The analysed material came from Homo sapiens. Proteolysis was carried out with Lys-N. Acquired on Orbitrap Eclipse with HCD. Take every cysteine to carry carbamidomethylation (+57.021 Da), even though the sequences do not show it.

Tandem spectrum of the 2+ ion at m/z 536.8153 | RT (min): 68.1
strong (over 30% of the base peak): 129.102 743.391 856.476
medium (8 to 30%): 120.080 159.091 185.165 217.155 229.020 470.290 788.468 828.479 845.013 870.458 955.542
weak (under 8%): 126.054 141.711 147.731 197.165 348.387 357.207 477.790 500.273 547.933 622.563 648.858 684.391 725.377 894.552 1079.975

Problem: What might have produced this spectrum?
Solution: KEVLASDLVV
Assignment confidence: 99%

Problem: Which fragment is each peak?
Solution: b7 = 743.391; b8 = 856.476; y2 = 217.155; a8 = 828.479; b9 = 955.542; b4 = 470.290; b7-H2O = 725.377; b3 = 357.207